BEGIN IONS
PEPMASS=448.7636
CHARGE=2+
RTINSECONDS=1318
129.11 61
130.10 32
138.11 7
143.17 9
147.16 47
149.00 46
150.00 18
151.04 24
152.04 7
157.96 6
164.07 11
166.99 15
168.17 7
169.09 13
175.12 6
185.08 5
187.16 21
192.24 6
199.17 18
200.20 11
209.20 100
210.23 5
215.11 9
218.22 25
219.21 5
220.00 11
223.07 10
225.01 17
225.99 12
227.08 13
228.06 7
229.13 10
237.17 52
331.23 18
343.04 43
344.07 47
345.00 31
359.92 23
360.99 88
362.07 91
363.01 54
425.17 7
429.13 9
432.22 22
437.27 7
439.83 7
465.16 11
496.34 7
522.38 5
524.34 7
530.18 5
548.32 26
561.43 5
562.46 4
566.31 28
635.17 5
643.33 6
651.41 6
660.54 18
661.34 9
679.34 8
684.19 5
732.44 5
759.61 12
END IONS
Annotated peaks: y1 +K (147.16); y2 +A (218.22); y3 +L (331.23); y4 +T (432.22); y5 +E (561.43); y6 +V (660.54); y7 +V (759.61); b2 +HV (237.17); b4 +VE (465.16); b5 +T (566.31); b6 +L (679.34); y1-H2O (129.11); y6-NH3 (643.33); b5-H2O (548.32); b7-H2O (732.44); a2 (209.20); a4 (437.27); a6 (651.41); precursor-H2O++ (439.83)
Best hit: HVVETLAK, high
PTMs: none | Precursor neutral mass: 895.513 Da | Order not shown by the fragments: none

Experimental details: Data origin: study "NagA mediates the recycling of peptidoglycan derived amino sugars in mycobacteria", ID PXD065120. Organism of origin: Mycolicibacterium smegmatis. Sample conditions: material: whole cells; medium: Middlebrook 7H9; time: mid-exponential phase (OD600 0.8); genotype: wild type. The enzyme used for digestion was trypsin. The instrument was Orbitrap Fusion. Fragments were measured at unit resolution, so match them within 0.5 m/z.